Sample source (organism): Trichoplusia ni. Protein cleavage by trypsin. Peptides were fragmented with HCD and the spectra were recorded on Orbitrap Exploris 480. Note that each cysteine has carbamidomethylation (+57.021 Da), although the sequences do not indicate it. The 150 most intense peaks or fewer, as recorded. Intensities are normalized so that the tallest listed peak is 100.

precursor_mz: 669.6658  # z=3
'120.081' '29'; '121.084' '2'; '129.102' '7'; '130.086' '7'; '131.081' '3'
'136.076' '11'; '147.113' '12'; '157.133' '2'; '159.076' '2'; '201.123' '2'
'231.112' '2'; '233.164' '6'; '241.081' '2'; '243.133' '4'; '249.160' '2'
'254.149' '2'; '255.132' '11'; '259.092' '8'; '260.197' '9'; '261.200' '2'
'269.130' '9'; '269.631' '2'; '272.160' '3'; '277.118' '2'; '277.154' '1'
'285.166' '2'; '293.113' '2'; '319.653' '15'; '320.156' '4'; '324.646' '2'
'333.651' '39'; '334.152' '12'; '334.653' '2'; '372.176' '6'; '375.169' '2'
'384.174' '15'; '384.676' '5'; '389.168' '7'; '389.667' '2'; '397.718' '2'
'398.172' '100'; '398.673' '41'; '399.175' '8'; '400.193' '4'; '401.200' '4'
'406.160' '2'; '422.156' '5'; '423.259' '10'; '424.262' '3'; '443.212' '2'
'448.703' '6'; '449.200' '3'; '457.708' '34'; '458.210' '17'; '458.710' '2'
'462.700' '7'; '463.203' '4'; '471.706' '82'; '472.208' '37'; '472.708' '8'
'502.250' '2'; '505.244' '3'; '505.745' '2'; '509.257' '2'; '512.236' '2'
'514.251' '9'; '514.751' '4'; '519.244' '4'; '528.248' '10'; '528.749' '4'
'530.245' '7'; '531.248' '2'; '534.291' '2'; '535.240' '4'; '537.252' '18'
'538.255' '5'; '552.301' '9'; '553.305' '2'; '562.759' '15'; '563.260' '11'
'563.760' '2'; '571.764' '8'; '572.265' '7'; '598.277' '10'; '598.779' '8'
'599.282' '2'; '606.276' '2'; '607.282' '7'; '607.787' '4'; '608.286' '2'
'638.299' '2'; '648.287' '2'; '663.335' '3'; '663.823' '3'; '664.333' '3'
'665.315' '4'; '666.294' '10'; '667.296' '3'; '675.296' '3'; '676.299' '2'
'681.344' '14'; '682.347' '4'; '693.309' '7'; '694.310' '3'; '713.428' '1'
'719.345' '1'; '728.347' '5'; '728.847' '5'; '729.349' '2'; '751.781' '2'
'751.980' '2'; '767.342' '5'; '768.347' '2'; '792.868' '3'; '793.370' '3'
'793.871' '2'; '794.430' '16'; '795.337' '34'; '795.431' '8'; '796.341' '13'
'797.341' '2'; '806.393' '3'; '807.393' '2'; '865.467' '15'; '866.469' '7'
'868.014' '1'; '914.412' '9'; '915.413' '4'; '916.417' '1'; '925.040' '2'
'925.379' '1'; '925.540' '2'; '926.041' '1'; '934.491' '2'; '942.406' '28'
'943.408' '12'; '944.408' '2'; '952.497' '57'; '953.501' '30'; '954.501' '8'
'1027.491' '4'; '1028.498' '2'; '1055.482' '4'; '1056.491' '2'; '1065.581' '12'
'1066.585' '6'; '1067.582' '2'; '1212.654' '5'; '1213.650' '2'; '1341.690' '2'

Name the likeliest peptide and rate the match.
AGRDHEEFISALEEYIK [high, 99%]

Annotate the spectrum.
120.081 (F immonium); 121.084 (F immonium+i); 129.102 (y1-H2O); 130.086 (y1-NH3); 131.081 (SA-CO internal); 136.076 (Y immonium); 147.113 (y1); 159.076 (SA internal); 201.123 (IS internal); 241.081 (EE-H2O internal); 243.133 (LE internal); 249.160 (YI-CO internal); 254.149 (ISA-H2O internal); 259.092 (EE internal); 260.197 (y2); 261.200 (y2+i); 269.130 (b5^2); 269.631 (b5^2+i); 272.160 (ISA internal); 277.118 (EF internal); 277.154 (YI internal); 285.166 (b3); 293.113 (EY internal); 324.646 (b6-H2O^2); 333.651 (b6^2); 334.152 (b6^2+i); 334.653 (b6^2+2i); 372.176 (LEE internal); 389.168 (b7-H2O^2); 389.667 (b7-H2O^2+i); 397.718 (y6^2); 398.172 (b7^2); 398.673 (b7^2+i); 399.175 (b7^2+2i); 400.193 (b4); 401.200 (SALE internal); 406.160 (EEF internal); 422.156 (EEY internal); 423.259 (y3); 424.262 (y3+i); 443.212 (ALEE internal); 462.700 (b8-H2O^2); 463.203 (b8-H2O^2+i); 471.706 (b8^2); 472.208 (b8^2+i); 472.708 (b8^2+2i); 509.257 (a5); 519.244 (b5-H2O); 528.248 (b9^2); 528.749 (b9^2+i); 534.291 (y4-H2O); 535.240 (LEEY internal); 537.252 (b5); 538.255 (b5+i); 552.301 (y4); 553.305 (y4+i); 562.759 (b10-H2O^2); 563.260 (b10-H2O^2+i); 563.760 (b10-H2O^2+2i); 571.764 (b10^2); 572.265 (b10^2+i); 598.277 (b11-H2O^2); 598.779 (b11-H2O^2+i); 599.282 (b11-H2O^2+2i); 607.282 (b11^2); 607.787 (b11^2+i); 608.286 (b11^2+2i); 638.299 (a6); 648.287 (b6-H2O); 663.335 (y5-H2O); 663.823 (b12^2); 666.294 (b6); 667.296 (b6+i); 681.344 (y5); 682.347 (y5+i); 719.345 (b13-H2O^2); 728.347 (b13^2); 728.847 (b13^2+i); 729.349 (b13^2+2i); 767.342 (a7); 768.347 (a7+i); 792.868 (b14^2); 793.370 (b14^2+i); 793.871 (b14^2+2i); 794.430 (y6); 795.337 (b7); 795.431 (y6+i); 796.341 (b7+i); 797.341 (b7+2i); 865.467 (y7); 866.469 (y7+i); 914.412 (a8); 915.413 (a8+i); 916.417 (a8+2i); 934.491 (y8-H2O); 942.406 (b8); 943.408 (b8+i); 944.408 (b8+2i); 952.497 (y8); 953.501 (y8+i); 954.501 (y8+2i); 1027.491 (a9); 1028.498 (a9+i); 1055.482 (b9); 1056.491 (b9+i); 1065.581 (y9); 1066.585 (y9+i); 1067.582 (y9+2i); 1212.654 (y10); 1213.650 (y10+i); 1341.690 (y11)